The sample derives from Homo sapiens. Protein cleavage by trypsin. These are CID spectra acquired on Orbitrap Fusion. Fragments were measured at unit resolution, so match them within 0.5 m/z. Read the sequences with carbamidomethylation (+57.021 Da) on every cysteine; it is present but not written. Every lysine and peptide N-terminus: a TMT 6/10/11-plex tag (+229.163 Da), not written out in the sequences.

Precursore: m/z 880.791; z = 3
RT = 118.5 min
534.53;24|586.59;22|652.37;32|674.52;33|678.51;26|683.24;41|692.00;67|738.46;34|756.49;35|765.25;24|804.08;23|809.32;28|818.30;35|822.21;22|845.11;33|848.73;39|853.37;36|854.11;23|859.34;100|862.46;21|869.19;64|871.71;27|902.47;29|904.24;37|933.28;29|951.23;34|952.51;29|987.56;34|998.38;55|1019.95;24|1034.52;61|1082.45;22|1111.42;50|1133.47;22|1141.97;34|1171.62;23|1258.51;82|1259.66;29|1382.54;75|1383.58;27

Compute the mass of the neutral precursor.
The m/z less the proton mass (1.00728), all multiplied by 3, is 2639.351 Da.

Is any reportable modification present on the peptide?
No, there is none to report.

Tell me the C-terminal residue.
Residue: arginine (R).

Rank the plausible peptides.
- QPSLTLELFPNHTDNLNSSQR	near certain, 99%

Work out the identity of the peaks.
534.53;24 [none]|586.59;22 [y(10) 2+]|652.37;32 [none]|674.52;33 [none]|678.51;26 [b(10) 2+]|683.24;41 [none]|692.00;67 [y(12) 2+]|738.46;34 [none]|756.49;35 [b(5) or y(13)-H2O 2+]|765.25;24 [y(13) 2+]|804.08;23 [b(12) 2+]|809.32;28 [none]|818.30;35 [y(7)]|822.21;22 [y(14) 2+]|845.11;33 [none]|848.73;39 [none]|853.37;36 [none]|854.11;23 [b(13) 2+]|859.34;100 [none]|862.46;21 [none]|869.19;64 [none]|871.71;27 [none]|902.47;29 [none]|904.24;37 [none]|933.28;29 [y(8)]|951.23;34 [none]|952.51;29 [none]|987.56;34 [none]|998.38;55 [b(7)]|1019.95;24 [none]|1034.52;61 [y(9)]|1082.45;22 [b(17) 2+]|1111.42;50 [b(8)]|1133.47;22 [y(20)-NH3 2+ or y(20)-H2O 2+]|1141.97;34 [y(20) 2+]|1171.62;23 [y(10)]|1258.51;82 [b(9)]|1259.66;29 [b(9) iso1]|1382.54;75 [y(12)]|1383.58;27 [y(12) iso1]